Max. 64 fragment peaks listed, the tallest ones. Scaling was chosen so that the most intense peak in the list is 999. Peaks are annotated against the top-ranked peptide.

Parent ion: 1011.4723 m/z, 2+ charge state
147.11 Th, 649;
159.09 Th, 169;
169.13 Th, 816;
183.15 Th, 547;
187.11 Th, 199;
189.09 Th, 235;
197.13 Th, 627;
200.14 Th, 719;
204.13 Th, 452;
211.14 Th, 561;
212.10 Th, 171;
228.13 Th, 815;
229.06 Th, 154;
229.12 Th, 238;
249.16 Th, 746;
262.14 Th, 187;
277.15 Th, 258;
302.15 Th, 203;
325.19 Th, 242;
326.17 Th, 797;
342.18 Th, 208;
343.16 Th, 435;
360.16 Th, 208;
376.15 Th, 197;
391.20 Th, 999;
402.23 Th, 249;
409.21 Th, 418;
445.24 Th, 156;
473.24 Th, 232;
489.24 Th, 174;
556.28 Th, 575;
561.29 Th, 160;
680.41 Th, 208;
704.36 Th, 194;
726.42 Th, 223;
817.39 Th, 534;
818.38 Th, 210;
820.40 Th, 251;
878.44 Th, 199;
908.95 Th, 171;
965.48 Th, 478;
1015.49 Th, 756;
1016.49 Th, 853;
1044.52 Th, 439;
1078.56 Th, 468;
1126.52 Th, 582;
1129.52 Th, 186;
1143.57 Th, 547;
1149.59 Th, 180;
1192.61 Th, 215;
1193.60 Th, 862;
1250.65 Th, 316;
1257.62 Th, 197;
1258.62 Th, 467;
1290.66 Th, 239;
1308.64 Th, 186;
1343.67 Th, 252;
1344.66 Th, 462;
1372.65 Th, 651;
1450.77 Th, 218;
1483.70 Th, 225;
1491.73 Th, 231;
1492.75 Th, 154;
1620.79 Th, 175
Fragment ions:
147.11: y1
262.14: y2
409.21: y3
556.28: y4
817.39: y6
1044.52: y8
1143.57: y9
1258.62: y10
1372.65: y11
277.15: b2
391.20: b3
1483.70: y12-17
249.16: a2
489.24: int(NLNF)
Putative peptide: YINMQNDVNLNFFFDK
Certainty: 99%
Monoisotopic mass: 2020.9353 Da
Bonds covered: 11 of 15
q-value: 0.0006
Protein match: Uncharacterized protein (Bd2525, Q6MK85)
Precursor neutral mass: 2020.930 Da
Order not shown by the fragments: Y1-I2, M4-Q5, N9-L10, N11-F12

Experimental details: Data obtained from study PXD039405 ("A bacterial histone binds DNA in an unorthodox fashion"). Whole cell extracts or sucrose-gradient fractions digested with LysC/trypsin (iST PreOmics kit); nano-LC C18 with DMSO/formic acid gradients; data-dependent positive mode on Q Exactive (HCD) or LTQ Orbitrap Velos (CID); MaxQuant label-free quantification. The sample: organism: Bdellovibrio bacteriovorus; material: cells; extract: whole cell extract; method: Q Exactive, HCD, 120 min gradient. Protein digestion was performed with trypsin. Dissociation method: HCD.